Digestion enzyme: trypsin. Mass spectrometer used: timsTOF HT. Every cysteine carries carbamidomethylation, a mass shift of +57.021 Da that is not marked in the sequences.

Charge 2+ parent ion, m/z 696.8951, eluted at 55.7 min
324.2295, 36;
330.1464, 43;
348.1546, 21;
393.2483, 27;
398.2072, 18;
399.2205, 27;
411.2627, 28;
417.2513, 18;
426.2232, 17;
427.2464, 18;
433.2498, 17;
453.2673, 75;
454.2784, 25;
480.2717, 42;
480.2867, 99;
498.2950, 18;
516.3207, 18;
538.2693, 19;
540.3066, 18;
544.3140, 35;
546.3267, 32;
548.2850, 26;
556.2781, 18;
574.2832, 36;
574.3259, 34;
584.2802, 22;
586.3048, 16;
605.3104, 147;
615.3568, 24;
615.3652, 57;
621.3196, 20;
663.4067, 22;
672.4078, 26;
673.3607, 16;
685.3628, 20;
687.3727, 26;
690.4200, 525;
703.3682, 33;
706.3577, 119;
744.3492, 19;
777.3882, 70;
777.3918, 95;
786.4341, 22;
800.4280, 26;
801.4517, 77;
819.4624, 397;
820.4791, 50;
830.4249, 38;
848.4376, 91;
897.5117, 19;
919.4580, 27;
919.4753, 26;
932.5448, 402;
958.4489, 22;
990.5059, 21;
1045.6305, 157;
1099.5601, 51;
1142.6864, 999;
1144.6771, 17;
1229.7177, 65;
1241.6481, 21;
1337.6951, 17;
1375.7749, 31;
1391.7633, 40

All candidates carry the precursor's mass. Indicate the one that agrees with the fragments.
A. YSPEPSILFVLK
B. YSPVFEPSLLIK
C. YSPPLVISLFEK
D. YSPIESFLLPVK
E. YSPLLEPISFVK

E fits best. Matched b and y ions per candidate: 5 for A, 5 for B, 5 for C, 6 for D and 13 for E.

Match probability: 99%
Assigned peaks: {"y10": 1142.6864, "y6": 690.4200, "y8": 932.5448, "y7": 819.4624, "y9": 1045.6305, "y4": 480.2867, "y7-H2O": 801.4517, "y11": 1229.7177, "b3-H2O": 330.1464, "internal PLL": 324.2295, "internal PISFV": 544.3140, "b5": 574.3259, "b6": 703.3682, "a5": 546.3267, "internal SPLL": 411.2627, "y3": 393.2483, "b7": 800.4280, "y6-H2O": 672.4078, "y11^2": 615.3568, "internal PLLEPI": 663.4067, "b3": 348.1546, "b6-H2O": 685.3628}